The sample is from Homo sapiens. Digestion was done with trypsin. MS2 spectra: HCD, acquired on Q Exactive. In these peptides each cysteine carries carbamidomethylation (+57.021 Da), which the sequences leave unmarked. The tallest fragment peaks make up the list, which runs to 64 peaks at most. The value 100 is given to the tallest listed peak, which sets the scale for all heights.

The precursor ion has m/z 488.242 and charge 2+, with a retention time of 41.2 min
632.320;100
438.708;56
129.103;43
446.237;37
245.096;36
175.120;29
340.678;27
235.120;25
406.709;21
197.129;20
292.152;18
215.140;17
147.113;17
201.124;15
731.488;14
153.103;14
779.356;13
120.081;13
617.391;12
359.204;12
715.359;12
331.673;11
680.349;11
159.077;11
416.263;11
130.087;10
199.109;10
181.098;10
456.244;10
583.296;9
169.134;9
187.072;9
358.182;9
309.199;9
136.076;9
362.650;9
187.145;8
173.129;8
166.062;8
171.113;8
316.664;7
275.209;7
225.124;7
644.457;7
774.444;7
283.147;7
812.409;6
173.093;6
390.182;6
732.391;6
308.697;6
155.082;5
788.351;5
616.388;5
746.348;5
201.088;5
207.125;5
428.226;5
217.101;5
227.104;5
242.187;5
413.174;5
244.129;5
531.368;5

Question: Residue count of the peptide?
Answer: Peptide length = 8 residues.

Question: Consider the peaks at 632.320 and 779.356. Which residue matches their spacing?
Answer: The gap equals 147.036 and corresponds to methionine (M) with oxidation, which has a residue mass of 147.035.

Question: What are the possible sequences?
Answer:
#1 VPM[Oxidation]PSCLR (0.95)

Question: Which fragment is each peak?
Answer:
* 175.120 = y1
* 632.320 = y5
* 316.664 = y5^2+
* 779.356 = y6
* 390.182 = y6^2+
* 438.708 = y7^2+
* 197.129 = b2
* 715.359 = y6-CH4SO
* 358.182 = y6-CH4SO^2+
* 812.409 = y7-CH4SO
* 406.709 = y7-CH4SO^2+
* 169.134 = a2
* 456.244 = parent-CH4SO^2+

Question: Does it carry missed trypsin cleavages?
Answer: No site was missed.

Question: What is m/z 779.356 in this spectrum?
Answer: The ion y6 gives the peak at m/z 779.356; it corresponds to the last 6 residues (MPSCLR), charge 1+.

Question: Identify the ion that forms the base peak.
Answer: What appears at m/z 632.320 is y5, namely the last 5 residues (PSCLR), charge 1+.

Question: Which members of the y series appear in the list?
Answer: y1, y5, y6 and y7.